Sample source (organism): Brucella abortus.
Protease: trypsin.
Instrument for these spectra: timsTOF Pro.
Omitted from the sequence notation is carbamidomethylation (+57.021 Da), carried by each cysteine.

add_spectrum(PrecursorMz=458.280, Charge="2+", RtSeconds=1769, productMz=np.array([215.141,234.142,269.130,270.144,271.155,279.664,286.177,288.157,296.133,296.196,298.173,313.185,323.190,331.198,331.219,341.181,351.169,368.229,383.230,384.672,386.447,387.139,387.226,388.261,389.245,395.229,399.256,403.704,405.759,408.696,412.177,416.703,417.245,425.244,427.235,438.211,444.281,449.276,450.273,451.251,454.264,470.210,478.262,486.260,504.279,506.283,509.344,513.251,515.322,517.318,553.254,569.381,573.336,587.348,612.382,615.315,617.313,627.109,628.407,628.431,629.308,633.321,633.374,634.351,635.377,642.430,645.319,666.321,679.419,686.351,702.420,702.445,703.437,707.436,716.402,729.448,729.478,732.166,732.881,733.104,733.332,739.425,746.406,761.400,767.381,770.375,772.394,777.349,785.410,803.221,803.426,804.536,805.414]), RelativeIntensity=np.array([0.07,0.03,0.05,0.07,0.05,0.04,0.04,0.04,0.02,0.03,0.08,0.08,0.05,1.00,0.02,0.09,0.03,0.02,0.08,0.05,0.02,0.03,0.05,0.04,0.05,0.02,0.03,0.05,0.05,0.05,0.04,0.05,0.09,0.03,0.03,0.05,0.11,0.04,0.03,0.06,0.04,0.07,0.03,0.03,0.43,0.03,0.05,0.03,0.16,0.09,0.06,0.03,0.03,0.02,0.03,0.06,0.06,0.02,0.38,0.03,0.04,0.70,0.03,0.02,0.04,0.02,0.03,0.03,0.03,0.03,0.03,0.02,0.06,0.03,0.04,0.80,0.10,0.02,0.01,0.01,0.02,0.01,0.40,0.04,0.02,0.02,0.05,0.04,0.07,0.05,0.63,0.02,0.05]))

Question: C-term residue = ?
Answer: K = lysine.

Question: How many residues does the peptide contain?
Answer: The peptide is 9 residues long.

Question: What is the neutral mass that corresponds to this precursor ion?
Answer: Computed: 914.545 Da. Method: (m/z − 1.00728) × 2.

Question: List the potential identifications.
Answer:
* SVTLALPSK - 99%

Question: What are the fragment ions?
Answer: 234.142 = y(2); 331.198 = y(3); 444.281 = y(4); 515.322 = y(5); 628.407 = y(6); 729.448 = y(7); 288.157 = b(3); 313.185 = y(3)-H2O; 405.759 = y(8)-H2O²⁺; 270.144 = b(3)-H2O; 383.230 = b(4)-H2O; 454.264 = b(5)-H2O; 449.276 = precursor-H2O²⁺; 286.177 = int. TLA
Apparently also in the isolation window: LGIESLER, charge 2, m/z 458.76; its peaks: 417.245 = y(3); 504.279 = y(4); 633.321 = y(5); 746.406 = y(6); 803.426 = y(7)